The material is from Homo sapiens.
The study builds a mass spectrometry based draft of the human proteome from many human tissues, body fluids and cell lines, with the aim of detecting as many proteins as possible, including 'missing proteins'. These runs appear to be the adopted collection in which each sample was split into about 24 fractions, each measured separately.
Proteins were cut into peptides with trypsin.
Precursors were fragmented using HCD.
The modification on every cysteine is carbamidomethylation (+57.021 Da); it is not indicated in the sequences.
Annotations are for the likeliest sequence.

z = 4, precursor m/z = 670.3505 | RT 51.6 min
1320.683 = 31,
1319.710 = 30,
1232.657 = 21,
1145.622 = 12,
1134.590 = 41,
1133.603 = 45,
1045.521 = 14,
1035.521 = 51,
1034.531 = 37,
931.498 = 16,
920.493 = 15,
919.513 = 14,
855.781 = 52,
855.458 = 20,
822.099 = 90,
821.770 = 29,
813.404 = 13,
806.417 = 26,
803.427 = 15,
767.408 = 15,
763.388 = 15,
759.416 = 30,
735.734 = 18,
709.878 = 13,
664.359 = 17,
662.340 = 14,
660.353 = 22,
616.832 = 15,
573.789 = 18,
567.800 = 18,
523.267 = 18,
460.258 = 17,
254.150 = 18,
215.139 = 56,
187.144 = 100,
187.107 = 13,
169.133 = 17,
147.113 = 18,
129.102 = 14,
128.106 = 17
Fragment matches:
| m/z | ion |
|---|---|
| 129.102 | y1-H2O |
| 147.113 | y1 |
| 187.107 | int. VS |
| 187.144 | a2 |
| 215.139 | b2 |
| 254.150 | b3-H2O |
| 460.258 | y7 2+ |
| 616.832 | y10 2+ |
| 660.353 | y11 2+ |
| 709.878 | y12 2+ |
| 735.734 | y19 3+ |
| 759.416 | y20 3+ |
| 767.408 | y13 2+ |
| 806.417 | y6 |
| 822.099 | y22 3+ |
| 855.781 | y23 3+ |
| 919.513 | y7 |
| 1034.531 | y8 |
| 1133.603 | y9 |
| 1145.622 | b11 |
| 1232.657 | y10 |
| 1319.710 | y11 |
What it could be: {"LTGMAFRVPTAN(deam)VSVVDLTCRLEK": "85%", "something unlisted": "15%"}
Chemical formula: C116H196N32O36S2
Bond coverage: 13 of 23
From protein: Glyceraldehyde-3-phosphate dehydrogenase (GAPDH, P04406)
Residues: 228-251
Protein's organism: Homo sapiens